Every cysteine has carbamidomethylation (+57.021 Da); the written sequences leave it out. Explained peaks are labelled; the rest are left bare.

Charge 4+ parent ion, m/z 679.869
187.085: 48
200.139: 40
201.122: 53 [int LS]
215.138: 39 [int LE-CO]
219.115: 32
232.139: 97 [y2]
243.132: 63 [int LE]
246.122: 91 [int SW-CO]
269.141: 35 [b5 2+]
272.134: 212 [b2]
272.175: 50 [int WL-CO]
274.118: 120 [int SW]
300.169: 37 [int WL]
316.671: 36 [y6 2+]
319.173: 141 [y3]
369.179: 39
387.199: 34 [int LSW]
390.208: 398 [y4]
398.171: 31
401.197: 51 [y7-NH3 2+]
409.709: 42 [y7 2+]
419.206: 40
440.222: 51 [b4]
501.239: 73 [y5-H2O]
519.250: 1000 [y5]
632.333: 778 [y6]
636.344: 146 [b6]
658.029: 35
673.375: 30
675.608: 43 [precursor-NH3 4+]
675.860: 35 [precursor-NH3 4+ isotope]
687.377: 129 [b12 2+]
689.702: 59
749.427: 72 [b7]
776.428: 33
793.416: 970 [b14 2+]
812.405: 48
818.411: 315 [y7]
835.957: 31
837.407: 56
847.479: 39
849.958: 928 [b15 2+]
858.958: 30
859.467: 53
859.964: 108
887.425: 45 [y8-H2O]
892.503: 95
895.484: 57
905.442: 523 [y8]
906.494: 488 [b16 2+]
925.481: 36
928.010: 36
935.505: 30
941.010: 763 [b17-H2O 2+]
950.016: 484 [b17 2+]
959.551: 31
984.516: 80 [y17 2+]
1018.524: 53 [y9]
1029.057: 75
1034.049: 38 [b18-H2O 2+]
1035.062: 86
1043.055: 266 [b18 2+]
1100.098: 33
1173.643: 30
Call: RDPAPVLPLREEPDLLSWLEASGR, good
Modifications: none
Formula: C121H194N34O37
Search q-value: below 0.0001
Neutral mass: 2715.447 Da
Order not fixed by the main ion series: R1-D2, P3-A4, P8-E12, P13-D14, G23-R24

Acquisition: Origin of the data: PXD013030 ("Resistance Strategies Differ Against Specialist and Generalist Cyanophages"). Sample details: organism: Synechococcus; treatment: cyanophage infection. Peptides were produced with trypsin as the protease. Instrument and fragmentation method: Q Exactive, HCD.